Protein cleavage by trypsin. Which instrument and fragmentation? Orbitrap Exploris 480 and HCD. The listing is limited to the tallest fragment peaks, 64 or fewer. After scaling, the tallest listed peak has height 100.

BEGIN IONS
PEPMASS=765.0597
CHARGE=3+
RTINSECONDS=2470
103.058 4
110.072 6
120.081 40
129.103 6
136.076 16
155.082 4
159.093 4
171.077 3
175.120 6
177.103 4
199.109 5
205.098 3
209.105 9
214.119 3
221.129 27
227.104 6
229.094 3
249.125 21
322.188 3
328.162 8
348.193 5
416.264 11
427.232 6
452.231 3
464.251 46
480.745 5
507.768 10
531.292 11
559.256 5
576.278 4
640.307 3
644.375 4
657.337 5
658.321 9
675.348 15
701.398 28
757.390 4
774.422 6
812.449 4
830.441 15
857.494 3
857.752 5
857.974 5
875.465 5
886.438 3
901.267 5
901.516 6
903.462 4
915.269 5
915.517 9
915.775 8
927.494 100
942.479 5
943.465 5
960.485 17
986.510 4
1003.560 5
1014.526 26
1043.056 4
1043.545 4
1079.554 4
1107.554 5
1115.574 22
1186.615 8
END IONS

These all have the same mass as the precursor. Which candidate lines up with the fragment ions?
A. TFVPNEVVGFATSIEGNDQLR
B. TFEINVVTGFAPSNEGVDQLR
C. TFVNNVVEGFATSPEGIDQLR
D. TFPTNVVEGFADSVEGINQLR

Option C, TFVNNVVEGFATSPEGIDQLR.

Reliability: very high, 99%
Identified fragments: [(120.08, "imm(F)"), (175.12, "y1"), (177.10, "internal-GF-CO"), (199.11, "internal-PE-CO"), (205.10, "internal-GF"), (214.12, "internal-VN"), (221.13, "a2"), (227.10, "internal-PE"), (229.09, "internal-NN"), (249.13, "b2"), (328.16, "internal-VNN"), (348.19, "b3"), (416.26, "y3"), (427.23, "internal-VNNV"), (464.25, "y8++"), (507.77, "y9++"), (531.29, "y4"), (559.26, "b5-NH3"), (576.28, "b5"), (644.38, "y5"), (657.34, "b6-H2O"), (658.32, "b6-NH3"), (675.35, "b6"), (701.40, "y6"), (757.39, "b7-NH3"), (774.42, "b7"), (830.44, "y7"), (875.47, "a8"), (886.44, "b8-NH3"), (903.46, "b8"), (927.49, "y8"), (942.48, "b9-H2O"), (943.47, "b9-NH3"), (960.49, "b9"), (1014.53, "y9"), (1079.55, "a10"), (1107.55, "b10"), (1115.57, "y10"), (1186.62, "y11")]